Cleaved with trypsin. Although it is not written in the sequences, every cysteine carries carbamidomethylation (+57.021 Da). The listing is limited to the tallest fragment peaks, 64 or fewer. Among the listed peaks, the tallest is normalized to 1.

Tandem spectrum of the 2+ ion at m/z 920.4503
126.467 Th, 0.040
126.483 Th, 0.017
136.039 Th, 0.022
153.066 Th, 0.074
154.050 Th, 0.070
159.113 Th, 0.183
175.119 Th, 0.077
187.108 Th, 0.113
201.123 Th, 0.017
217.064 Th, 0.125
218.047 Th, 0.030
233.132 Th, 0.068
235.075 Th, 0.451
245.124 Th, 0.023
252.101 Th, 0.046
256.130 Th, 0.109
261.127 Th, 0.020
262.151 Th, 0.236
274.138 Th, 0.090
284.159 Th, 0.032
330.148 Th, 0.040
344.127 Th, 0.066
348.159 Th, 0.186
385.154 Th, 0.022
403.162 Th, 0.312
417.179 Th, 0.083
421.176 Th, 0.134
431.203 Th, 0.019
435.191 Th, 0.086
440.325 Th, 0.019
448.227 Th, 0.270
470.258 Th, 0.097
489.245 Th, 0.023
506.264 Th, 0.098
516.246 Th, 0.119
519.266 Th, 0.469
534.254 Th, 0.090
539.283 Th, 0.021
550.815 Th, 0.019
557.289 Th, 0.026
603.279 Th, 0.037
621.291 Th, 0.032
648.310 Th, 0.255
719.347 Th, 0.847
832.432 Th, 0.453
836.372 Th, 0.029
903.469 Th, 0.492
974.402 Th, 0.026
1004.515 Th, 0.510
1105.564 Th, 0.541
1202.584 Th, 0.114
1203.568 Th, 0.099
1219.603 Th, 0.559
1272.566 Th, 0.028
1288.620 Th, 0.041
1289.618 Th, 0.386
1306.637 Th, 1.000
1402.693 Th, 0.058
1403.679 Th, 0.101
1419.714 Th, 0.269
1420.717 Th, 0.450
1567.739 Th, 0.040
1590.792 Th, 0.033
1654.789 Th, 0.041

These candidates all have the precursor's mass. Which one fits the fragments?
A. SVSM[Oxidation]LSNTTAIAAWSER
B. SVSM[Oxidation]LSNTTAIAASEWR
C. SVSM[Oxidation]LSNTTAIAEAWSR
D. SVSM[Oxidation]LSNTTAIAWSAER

Answer C: SVSM[Oxidation]LSNTTAIAEAWSR. Matched ions (b and y): 16 for A, 16 for B, 19 for C and 16 for D.

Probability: 0.99
Fragment annotation: 159.113 -> a2, 175.119 -> y1, 187.108 -> b2, 201.123 -> internal-LS, 217.064 -> internal-SM[Oxidation]-H2O, 233.132 -> internal-M[Oxidation]L-CO, 235.075 -> internal-SM[Oxidation], 245.124 -> y2-NH3, 256.130 -> b3-H2O, 261.127 -> internal-M[Oxidation]L, 262.151 -> y2, 274.138 -> b3, 330.148 -> internal-SM[Oxidation]L-H2O, 348.159 -> internal-SM[Oxidation]L, 403.162 -> b4-H2O, 421.176 -> b4, 431.203 -> y3-NH3, 435.191 -> internal-SM[Oxidation]LS, 448.227 -> y3, 470.258 -> b5-CH4SO, 506.264 -> a5, 516.246 -> b5-H2O, 519.266 -> y4, 534.254 -> b5, 557.289 -> b6-CH4SO, 603.279 -> b6-H2O, 621.291 -> b6, 648.310 -> y5, 719.347 -> y6, 832.432 -> y7, 836.372 -> b8, 903.469 -> y8, 1004.515 -> y9, 1105.564 -> y10, 1202.584 -> y11-NH3, 1219.603 -> y11, 1288.620 -> y12-H2O, 1289.618 -> y12-NH3, 1306.637 -> y12, 1402.693 -> y13-NH3, 1419.714 -> y13, 1420.717 -> y13 isotope